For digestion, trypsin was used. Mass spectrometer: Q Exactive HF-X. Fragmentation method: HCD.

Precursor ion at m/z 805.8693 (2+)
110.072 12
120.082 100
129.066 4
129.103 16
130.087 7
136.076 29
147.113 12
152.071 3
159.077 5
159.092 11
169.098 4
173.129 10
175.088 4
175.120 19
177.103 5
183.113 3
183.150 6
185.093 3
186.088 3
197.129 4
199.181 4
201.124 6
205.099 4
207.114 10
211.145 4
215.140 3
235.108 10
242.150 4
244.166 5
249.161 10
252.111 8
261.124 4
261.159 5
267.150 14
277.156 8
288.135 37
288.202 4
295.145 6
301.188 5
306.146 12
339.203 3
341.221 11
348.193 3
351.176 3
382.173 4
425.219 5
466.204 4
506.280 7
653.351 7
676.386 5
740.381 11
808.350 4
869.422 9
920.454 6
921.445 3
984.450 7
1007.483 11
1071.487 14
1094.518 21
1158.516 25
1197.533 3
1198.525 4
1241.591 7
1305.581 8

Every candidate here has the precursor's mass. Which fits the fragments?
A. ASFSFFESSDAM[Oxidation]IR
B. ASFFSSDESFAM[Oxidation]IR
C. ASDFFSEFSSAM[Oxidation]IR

B - ASFFSSDESFAM[Oxidation]IR. Matched b and y ions stand at 7 for A, 12 for B and 4 for C.

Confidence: 0.99
What each peak is: 120.082 = imm. F | 159.077 = b2 | 175.120 = y1 | 207.114 = internal SF-CO | 235.108 = internal SF | 267.150 = internal FF-CO | 288.135 = b3-H2O | 288.202 = y2 | 295.145 = internal FF | 306.146 = b3 | 506.280 = y4 | 653.351 = y5 | 676.386 = y6-CH4SO | 740.381 = y6 | 869.422 = y7 | 920.454 = y8-CH4SO | 984.450 = y8 | 1007.483 = y9-CH4SO | 1071.487 = y9 | 1094.518 = y10-CH4SO | 1158.516 = y10 | 1241.591 = y11-CH4SO | 1305.581 = y11